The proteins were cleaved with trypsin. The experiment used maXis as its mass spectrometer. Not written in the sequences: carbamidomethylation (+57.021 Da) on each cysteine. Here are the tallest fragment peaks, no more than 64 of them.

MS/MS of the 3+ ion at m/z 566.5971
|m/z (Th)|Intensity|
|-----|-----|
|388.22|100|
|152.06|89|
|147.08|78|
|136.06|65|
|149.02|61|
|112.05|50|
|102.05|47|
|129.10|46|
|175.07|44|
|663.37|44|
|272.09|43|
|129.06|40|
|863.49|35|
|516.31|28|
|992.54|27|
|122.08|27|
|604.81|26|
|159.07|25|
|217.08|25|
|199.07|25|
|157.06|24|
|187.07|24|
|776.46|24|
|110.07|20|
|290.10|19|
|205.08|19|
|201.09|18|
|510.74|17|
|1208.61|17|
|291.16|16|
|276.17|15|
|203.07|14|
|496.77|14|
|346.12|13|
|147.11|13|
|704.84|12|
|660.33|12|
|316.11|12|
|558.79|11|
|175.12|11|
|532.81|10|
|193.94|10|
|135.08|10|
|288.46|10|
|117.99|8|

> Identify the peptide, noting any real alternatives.
1. SSDAESEESLFKPGSK: 99%

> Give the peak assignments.
102.05	immonium E
129.10	y1-H2O
147.08	a2
147.11	y1
157.06	b2-H2O
159.07	internal DA-CO
175.07	b2
187.07	internal DA
199.07	internal ES-H2O
201.09	internal AE
203.07	internal SD
217.08	internal ES
272.09	b3-H2O
276.17	internal FK
290.10	b3
291.16	y3
346.12	internal ESE
388.22	y4
496.77	y9++
516.31	y5
604.81	y11++
660.33	y12-H2O++
663.37	y6
704.84	y13++
776.46	y7
863.49	y8
992.54	y9
1208.61	y11

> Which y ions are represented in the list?
y1, y3, y4, y5, y6, y7, y8, y9, y11 and y13.

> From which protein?
Cylicin-1 (CYLC1, P35662), residues 556 to 571.

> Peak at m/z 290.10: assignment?
The signal at m/z 290.10 is annotated b3: the first 3 residues (SSD), charge 1+.

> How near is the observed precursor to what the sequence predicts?
That is an error of -5.7 ppm, since the calculated m/z is 566.6003.